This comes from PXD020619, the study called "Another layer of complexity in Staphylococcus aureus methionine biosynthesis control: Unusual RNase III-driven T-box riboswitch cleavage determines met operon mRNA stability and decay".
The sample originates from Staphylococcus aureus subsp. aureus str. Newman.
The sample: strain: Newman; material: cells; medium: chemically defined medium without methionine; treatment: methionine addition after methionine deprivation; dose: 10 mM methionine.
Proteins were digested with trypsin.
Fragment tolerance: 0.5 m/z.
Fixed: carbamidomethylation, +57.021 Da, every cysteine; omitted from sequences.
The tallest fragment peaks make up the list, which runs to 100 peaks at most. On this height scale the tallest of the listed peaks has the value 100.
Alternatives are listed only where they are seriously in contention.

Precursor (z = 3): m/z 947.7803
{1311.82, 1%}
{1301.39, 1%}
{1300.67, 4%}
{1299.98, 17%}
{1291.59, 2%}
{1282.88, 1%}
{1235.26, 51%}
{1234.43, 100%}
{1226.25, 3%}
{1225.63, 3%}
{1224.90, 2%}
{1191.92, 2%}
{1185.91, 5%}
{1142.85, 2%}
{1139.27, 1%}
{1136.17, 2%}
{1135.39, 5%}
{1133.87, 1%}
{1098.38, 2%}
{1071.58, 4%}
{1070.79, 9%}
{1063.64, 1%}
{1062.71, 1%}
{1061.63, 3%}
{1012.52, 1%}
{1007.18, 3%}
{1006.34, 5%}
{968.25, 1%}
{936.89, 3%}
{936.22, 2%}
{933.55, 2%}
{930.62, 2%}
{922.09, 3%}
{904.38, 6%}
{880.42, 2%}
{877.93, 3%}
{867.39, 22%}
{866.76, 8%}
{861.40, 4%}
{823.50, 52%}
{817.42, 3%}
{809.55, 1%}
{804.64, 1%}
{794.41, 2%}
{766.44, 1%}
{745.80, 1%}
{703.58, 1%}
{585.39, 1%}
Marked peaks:
1006.34: y17^2
1070.79: y18^2 +E
1135.39: y19^2 +E
1185.91: y20^2 +T
1234.43: y21^2 +P
823.50: y21^3
1299.98: y22^2 +M
1061.63: y18-18^2
Proposed sequence: DQMPTEEEQFEAYK[Label:13C(6)15N(2)]EVLEAMGGK[Label:13C(6)15N(2)]R[Label:13C(6)15N(4)]
Confidence in the match: 90%
Also possible: none in contention
PTMs: a heavy SILAC label on K14, a heavy SILAC label on K23 and a heavy SILAC label on R24 | Chemical formula: C102[13C]18H187N23[15N]8O43S2 | Calculated mass: 2840.3207 Da | Error: -0.6 ppm | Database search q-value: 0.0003 | Protein: Phosphoenolpyruvate-protein phosphotransferase (ptsI, P51183) | Residues: 307-330 | Observed mass: 2840.319 Da | Order not fixed by the main ion series: D1-Q2, E8-R24